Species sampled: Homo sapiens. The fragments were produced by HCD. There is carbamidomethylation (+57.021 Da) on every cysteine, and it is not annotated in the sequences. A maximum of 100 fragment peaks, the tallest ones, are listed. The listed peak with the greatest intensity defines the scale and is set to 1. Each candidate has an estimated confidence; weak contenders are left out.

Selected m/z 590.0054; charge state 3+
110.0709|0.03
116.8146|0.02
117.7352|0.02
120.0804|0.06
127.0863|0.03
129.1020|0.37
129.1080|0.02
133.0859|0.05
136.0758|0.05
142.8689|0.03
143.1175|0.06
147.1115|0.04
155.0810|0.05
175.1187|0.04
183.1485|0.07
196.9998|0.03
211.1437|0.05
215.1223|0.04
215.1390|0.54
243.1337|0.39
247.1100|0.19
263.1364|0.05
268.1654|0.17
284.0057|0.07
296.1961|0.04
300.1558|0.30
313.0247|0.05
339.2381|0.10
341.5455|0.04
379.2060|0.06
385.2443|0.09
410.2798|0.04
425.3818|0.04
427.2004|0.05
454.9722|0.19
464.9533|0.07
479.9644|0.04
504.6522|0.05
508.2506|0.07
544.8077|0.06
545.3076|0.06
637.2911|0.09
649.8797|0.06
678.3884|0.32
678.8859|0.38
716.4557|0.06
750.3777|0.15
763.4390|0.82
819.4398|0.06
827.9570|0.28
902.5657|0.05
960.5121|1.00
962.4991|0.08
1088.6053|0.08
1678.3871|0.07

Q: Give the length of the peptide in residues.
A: A total of 16 residues.

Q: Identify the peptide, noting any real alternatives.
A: LEGLGPLKPILEEFGR [confident]

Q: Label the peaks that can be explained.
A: 960.51 y8 | 763.44 y14++ | 215.14 a2 | 243.13 b2 | 678.89 y12++ 13C | 678.39 y12++ | 300.16 b3 | 827.96 y15++ | 268.17 internal LGP | 750.38 y6 | 339.24 internal PLK | 637.29 y5 | 1088.61 y9 | 508.25 y4 | 183.15 internal PL-CO | 545.31 y9++ 13C | 649.88 y11++ | 379.21 y3 | 544.81 y9++ | 120.08 F immonium | 819.44 y15-NH3++ | 155.08 internal GP | 211.14 internal PL | 175.12 y1 | 127.09 internal GP-CO

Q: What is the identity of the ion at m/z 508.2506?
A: What appears at m/z 508.2506 is y4, namely the last 4 residues (EFGR), charge 1+.